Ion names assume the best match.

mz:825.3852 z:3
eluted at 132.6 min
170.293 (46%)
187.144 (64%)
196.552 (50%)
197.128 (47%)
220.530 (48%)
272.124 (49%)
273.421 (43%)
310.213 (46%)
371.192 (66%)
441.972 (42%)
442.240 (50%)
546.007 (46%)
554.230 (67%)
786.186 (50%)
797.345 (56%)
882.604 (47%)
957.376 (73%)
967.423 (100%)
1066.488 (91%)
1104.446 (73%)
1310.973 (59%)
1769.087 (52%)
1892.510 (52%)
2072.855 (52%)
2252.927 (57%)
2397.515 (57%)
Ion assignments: 797.345 (y6); 957.376 (y7); 1104.446 (y8); 967.423 (y16^2+); 371.192 (internal EIQ)
ID: QLGEIQNVGAVNFFC[Carbamidomethyl]NYEESR
Chance of being right: 0.60

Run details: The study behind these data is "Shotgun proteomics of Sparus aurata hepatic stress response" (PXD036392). Source organism: Sparus aurata. Recorded for this sample: material: liver; trial: hypoxia; time: 48 h. Digestion was done with trypsin. Instrument | Q Exactive.